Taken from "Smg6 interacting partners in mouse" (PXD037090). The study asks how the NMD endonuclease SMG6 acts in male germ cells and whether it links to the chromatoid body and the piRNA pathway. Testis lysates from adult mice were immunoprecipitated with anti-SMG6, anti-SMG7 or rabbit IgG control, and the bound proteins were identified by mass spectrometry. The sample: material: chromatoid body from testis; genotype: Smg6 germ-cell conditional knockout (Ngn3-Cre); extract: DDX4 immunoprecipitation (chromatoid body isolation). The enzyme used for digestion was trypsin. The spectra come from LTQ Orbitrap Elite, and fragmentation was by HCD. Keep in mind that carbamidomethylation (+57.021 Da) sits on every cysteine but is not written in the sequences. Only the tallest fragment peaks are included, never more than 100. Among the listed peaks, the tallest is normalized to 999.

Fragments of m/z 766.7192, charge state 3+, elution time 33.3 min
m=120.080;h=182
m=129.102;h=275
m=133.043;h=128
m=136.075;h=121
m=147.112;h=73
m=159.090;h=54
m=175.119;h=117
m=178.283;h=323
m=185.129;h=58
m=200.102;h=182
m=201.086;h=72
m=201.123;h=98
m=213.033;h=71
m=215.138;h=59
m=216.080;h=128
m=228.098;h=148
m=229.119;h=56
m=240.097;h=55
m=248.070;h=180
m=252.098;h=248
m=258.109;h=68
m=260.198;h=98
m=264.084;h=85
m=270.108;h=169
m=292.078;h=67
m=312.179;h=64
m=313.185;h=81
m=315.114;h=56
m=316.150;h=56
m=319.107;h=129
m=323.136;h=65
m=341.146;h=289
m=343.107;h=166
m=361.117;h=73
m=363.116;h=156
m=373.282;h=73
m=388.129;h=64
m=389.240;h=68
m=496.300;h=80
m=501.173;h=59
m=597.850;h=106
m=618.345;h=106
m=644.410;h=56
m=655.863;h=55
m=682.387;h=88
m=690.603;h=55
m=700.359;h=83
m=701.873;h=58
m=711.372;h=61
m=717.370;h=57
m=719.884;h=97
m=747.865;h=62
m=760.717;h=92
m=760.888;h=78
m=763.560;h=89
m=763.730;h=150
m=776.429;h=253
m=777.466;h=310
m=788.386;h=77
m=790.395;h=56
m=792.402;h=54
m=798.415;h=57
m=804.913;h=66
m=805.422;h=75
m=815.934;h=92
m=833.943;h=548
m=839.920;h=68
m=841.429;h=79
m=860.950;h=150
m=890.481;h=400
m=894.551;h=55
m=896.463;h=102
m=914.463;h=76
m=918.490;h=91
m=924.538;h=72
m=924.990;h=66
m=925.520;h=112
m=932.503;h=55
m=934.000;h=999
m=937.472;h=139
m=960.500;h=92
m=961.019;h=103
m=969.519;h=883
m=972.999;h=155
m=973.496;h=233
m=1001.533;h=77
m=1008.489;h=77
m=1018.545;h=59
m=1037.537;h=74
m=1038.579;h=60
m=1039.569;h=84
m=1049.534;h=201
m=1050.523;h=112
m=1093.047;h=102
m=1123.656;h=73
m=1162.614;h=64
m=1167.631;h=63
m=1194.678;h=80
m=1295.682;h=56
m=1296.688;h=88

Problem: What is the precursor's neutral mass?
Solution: First m/z − 1.00728, then × 3: 2297.136 Da.

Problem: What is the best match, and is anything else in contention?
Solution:
1. (ac)-ASCASIDIEDATQHLRDILK [99%]

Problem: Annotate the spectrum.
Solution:
129.10: y1-H2O
133.04: Imm-C(cam)
147.11: y1
201.09: b2
260.20: y2
316.15: internal SID
319.11: internal SCA
343.11: b3-H2O
361.12: b3
373.28: y3
501.17: b5-H2O
597.85: y10²⁺
644.41: y5
711.37: y12-NH3²⁺
719.88: y12²⁺
760.72: p-H2O³⁺
776.43: y13²⁺
833.94: y14²⁺
890.48: y15²⁺
894.55: y7
924.99: y16-H2O²⁺
934.00: y16²⁺
969.52: y17²⁺
1049.53: y18²⁺
1093.05: y19²⁺
1123.66: y9
Another precursor seems to contribute: CMALAQLLVEQNFPAIAIHR, 3+, precursor 765.74. Ions: y1 175.12, b2 292.08, y2 312.18, b3 363.12, y4 496.30, y8 924.54, y9 1038.58, y11 1295.68